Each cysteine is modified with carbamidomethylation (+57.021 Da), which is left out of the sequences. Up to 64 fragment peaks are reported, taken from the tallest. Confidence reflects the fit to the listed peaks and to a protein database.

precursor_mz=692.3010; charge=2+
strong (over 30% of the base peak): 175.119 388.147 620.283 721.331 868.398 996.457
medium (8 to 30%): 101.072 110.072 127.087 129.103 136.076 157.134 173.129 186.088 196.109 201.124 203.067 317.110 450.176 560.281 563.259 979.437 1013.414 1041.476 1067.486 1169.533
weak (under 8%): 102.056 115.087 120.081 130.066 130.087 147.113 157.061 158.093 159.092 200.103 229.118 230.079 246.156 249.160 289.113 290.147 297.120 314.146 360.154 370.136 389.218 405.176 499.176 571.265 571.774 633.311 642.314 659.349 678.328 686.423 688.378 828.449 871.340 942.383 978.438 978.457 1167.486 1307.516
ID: SDNAQFTGLCDR (confidence 99%)
Theoretical neutral mass: 1382.5885 Da
Share of listed intensity explained: 63%
Backbone bonds with an ion: 10 of 11
Protein match: Ribonuclease T (rnt, A0A7H8UL27)
Protein positions: 2-13
Taxon: Enterobacter cloacae
Order not fixed by the main ion series: S1-D2
Identified fragments: {"175.119": "y1", "290.147": "y2", "450.176": "y3", "563.259": "y4", "620.283": "y5", "721.331": "y6", "868.398": "y7", "996.457": "y8", "1067.486": "y9", "203.067": "b2", "317.110": "b3", "388.147": "b4", "158.093": "y1-NH3", "978.438": "y8-H2O", "979.437": "y8-NH3", "370.136": "b4-H2O", "499.176": "b5-NH3", "289.113": "a3", "360.154": "a4", "186.088": "int. NA", "200.103": "int. AQ", "230.079": "int. DN", "314.146": "int. NAQ", "101.072": "Q immonium", "120.081": "F immonium"}

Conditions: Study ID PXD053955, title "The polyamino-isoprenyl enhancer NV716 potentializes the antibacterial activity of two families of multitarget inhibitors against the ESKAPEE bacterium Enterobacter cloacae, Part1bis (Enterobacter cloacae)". Sample origin: Enterobacter cloacae. Sample details: strain: ATCC 23355; material: cell lysate; extract: streptavidin enrichment of click-labelled proteins. For digestion, trypsin was used. Instrument used: Q Exactive Plus. Multiply charged fragments may be listed at their singly charged m/z, since the data were charge-deconvoluted.